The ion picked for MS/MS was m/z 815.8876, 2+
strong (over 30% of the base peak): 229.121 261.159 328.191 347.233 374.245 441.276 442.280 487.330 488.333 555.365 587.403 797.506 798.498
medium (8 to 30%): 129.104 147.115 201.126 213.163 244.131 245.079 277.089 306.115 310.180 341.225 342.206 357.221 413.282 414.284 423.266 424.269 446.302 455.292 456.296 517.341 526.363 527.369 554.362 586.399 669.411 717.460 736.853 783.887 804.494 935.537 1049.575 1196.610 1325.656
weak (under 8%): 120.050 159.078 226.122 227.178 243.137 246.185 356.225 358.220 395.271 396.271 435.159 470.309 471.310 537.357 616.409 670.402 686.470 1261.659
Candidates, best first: {"SAM[Oxidation]EM[Oxidation]NMSTVAVTVK": "99%"}
Modified residues: oxidation on M3 and oxidation on M5 | Formula: C65H115N17O25S3 | Calculated monoisotopic mass: 1629.7412 Da | Error: +11.9 ppm | Explained intensity: 21% | Bonds covered: 13 of 14 | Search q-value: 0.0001 | Protein's organism: Leuconostoc gelidum
Peak identities: 129.104 y(1)-H2O; 147.115 y(1); 159.078 b(2); 246.185 y(2); 306.115 b(3); 347.233 y(3); 435.159 b(4); 446.302 y(4); 517.341 y(5); 616.409 y(6); 717.460 y(7); 736.853 y(13)^2; 783.887 p-CH4SO^2; 804.494 y(8); 935.537 y(9); 1049.575 y(10); 1196.610 y(11); 1261.659 y(12)-CH4SO; 1325.656 y(12)

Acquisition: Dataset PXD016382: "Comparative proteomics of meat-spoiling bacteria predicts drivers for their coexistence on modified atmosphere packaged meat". Sample details: material: bacterial cells; medium: meat simulation medium; time: exponential growth phase. Proteolysis was carried out with trypsin. MS/MS on Q Exactive HF-X, fragmentation by HCD.